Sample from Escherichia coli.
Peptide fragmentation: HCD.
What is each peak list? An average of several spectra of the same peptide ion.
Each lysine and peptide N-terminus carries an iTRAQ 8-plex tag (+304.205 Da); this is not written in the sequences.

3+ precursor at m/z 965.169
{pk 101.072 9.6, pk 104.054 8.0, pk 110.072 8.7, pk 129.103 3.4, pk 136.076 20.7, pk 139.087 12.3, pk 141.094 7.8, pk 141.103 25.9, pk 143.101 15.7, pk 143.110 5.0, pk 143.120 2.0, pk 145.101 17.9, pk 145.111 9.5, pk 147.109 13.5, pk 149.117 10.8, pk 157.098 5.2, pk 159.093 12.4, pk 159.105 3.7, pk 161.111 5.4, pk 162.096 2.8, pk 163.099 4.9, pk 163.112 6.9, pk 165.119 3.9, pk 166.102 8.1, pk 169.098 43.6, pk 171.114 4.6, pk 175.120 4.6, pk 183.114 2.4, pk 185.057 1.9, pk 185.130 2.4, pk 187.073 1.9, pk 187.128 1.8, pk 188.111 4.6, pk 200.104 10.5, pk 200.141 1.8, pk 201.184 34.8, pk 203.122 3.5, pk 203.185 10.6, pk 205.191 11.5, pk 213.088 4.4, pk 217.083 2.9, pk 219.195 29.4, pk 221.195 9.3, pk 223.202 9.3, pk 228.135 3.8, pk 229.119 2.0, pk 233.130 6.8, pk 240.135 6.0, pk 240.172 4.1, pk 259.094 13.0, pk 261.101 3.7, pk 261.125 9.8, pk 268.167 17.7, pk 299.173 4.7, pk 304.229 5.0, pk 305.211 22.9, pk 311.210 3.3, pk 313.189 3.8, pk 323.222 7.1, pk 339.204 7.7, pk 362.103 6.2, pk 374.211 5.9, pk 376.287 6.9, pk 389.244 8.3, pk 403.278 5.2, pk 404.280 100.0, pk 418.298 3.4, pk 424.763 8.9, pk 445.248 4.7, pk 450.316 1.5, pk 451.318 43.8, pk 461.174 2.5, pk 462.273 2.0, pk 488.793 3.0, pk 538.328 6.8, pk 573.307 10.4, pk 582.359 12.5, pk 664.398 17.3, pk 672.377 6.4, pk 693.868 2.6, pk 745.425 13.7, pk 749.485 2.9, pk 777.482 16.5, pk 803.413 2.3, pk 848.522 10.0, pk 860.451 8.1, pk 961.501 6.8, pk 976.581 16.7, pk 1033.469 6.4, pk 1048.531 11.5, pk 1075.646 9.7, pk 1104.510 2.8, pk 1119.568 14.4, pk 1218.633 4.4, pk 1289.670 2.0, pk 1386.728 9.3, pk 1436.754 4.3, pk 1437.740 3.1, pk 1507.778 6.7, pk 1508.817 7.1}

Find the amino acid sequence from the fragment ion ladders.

Neutral mass 2892.485 Da (precursor m/z 965.169, 3+).

With water plus a proton (19.018) as the starting point, the y ladder from the C-terminus reads:
y1 451.318: +432.300 = K(+304.21)
y2 582.359: +131.041 = M
y3 745.425: +163.066 = Y
y4 860.451: +115.026 = D
y5 961.501: +101.050 = T
y6 1048.531: +87.030 = S
y7 1119.568: +71.037 = A
y8 1218.633: +99.065 = V
y9 1289.670: +71.037 = A
y10 1386.728: +97.058 = P
The whole peptide (MH+) lies 1506.76 above the last y ion, matching an unassigned stretch

From the N-terminus, the b series, with one proton (1.007) as its origin:
b1 404.280: +403.273 = V with the terminal +304.21
b3 664.398: +260.118 = tentatively L/I + M(+15.99), or P + Y, order unknown
b4 777.482: +113.084 = L/I
b5 848.522: +71.040 = A
b6 976.581: +128.059 = Q
b7 1075.646: +99.065 = V
b ion 1436.754: +361.108 = an unassigned stretch
b ion 1507.778: +71.024 = A

Combined: V(260.118 Da)LAQV(361.108 Da)APAVASTDYMK. These steps give only the mass of each gap. Leu and Ile weigh the same, so both are written L.

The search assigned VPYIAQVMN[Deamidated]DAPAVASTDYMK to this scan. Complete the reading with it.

The gap of 260.118 is PY, calculated 260.116.
The gap of 361.108 is MN[Deamidated]D, calculated 361.094.
Peptide mass: 2892.486 Da (calculated).

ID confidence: 99%
Annotated peaks: 451.32 [y1 +K] | 582.36 [y2 +M] | 745.43 [y3 +Y] | 860.45 [y4 +D] | 961.50 [y5 +T] | 1048.53 [y6 +S] | 1119.57 [y7 +A] | 1218.63 [y8 +V] | 1289.67 [y9 +A] | 1386.73 [y10 +P] | 693.87 [y10 2+] | 404.28 [b1 +V] | 664.40 [b3 +PY] | 777.48 [b4 +I] | 848.52 [b5 +A] | 976.58 [b6 +Q] | 1075.65 [b7 +V] | 1436.75 [b10 +MN[Deamidated]D] | 1507.78 [b11 +A] | 376.29 [a1] | 749.49 [a4] | 240.14 [APA internal] | 268.17 [PAV internal] | 299.17 [AQV internal] | 313.19 [IAQ internal] | 339.20 [APAV internal] | 362.10 [MN[Deamidated]D internal] | 374.21 [PYI internal] | 445.25 [PYIA internal] | 461.17 [VMN[Deamidated]D internal] | 573.31 [PYIAQ internal] | 672.38 [PYIAQV internal] | 101.07 [imm Q] | 104.05 [imm M] | 136.08 [imm Y] | 305.21 [whole tag] | 1437.74 [b10 isotope]